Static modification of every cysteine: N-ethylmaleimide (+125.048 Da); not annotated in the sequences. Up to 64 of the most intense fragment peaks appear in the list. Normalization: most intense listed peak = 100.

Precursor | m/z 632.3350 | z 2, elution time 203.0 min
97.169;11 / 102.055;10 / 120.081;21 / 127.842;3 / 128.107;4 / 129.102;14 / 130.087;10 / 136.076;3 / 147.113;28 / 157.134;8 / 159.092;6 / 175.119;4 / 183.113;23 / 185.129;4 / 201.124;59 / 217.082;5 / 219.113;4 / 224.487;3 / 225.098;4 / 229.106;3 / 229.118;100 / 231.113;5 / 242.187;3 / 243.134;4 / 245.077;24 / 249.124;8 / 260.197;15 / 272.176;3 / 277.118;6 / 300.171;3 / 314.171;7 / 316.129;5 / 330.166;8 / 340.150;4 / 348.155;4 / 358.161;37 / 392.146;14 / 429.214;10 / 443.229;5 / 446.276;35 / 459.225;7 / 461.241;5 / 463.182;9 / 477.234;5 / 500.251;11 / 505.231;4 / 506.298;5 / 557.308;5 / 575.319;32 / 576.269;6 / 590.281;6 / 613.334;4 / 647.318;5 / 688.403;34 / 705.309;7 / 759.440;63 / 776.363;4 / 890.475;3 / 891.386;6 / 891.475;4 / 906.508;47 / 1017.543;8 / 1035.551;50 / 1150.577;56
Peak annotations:
ion	m/z
imm(E)	102.055
imm(F)	120.081
y1-H2O	129.102
y1-NH3	130.087
y1	147.113
int. AL-CO	157.134
imm(W)	159.092
int. AL	185.129
a2	201.124
int. DE-CO	217.082
int. FA	219.113
b2	229.118
y2-H2O	242.187
int. LE	243.134
int. DE	245.077
int. EF-CO	249.124
y2	260.197
int. WL-CO	272.176
int. EF	277.118
int. WL	300.171
int. ALE	314.171
int. EW	316.129
a3	330.166
b3-H2O	340.150
int. EFA	348.155
b3	358.161
int. DEF	392.146
int. LEW	429.214
y3	446.276
int. EFAL	461.241
int. DEFA	463.182
a4	477.234
int. ALEW	500.251
b4	505.231
y4-H2O	557.308
y4	575.319
b5	576.269
y5	688.403
y6	759.440
y7	906.508
y8-H2O	1017.543
y8	1035.551
y9	1150.577
ID: IDEFALEWLK [high]
PTMs: none; Elemental formula: C61H90N12O17; Calculated monoisotopic mass: 1262.6547 Da; Precursor error: +0.6 ppm; Intensity explained: 87%; Bonds covered: 9 of 9; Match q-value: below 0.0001; From protein: Symplekin (Sym, Q8MSU4); Taxon: Drosophila melanogaster; Precursor neutral mass: 1262.655 Da; Order not fixed by the main ion series: none

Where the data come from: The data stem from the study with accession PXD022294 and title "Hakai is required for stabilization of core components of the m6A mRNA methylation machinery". The sample derives from Drosophila melanogaster. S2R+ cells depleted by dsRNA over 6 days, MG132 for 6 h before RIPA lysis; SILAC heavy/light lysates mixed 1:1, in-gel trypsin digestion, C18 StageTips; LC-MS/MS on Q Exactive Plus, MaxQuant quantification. Sample details: strain: S2R+; material: cells; genotype: control knockdown (lacZ dsRNA). Peptides were generated by digestion with trypsin. Spectra were recorded on Q Exactive Plus using HCD fragmentation.